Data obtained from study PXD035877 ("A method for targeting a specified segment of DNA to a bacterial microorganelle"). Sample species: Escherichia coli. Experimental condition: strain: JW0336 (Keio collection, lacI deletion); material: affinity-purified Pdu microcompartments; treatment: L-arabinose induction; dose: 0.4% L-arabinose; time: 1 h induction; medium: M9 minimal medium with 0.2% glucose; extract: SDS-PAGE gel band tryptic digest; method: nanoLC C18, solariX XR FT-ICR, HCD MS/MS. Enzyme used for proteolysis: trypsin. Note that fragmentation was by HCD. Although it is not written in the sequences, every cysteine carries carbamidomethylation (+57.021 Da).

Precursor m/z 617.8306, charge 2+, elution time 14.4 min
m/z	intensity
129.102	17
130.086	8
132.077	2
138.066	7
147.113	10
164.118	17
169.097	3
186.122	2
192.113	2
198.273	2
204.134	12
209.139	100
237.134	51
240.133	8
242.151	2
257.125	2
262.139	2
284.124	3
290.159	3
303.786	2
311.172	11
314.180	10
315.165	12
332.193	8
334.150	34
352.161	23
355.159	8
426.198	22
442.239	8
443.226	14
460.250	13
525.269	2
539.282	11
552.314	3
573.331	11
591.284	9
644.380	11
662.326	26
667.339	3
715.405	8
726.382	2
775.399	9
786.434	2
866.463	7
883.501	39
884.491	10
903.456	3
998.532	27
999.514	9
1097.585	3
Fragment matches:
147.113,y1
204.134,y2
332.193,y3
460.250,y4
573.331,y5
644.380,y6
715.405,y7
786.434,y8
883.501,y9
998.532,y10
1097.585,y11
237.134,b2
352.161,b3
591.284,b6
662.326,b7
775.399,b8
903.456,b9
129.102,y1-H2O
130.086,y1-NH3
186.122,y2-H2O
315.165,y3-NH3
442.239,y4-H2O
443.226,y4-NH3
314.180,y6-NH3^2+
866.463,y9-NH3
334.150,b3-H2O
209.139,a2
169.097,int(PA)
240.133,int(PAA)
242.151,int(IQ)
257.125,int(QQ)
284.124,int(DPA)
311.172,int(PAAA)
355.159,int(DPAA)
552.314,int(PAAAIQ)
Peptide: HVDPAAAIQQGK - firm, 99%
Modified residues: none
Bond coverage: 11 of 11
Protein: Fumarate reductase iron-sulfur subunit (frdB, P0AC49)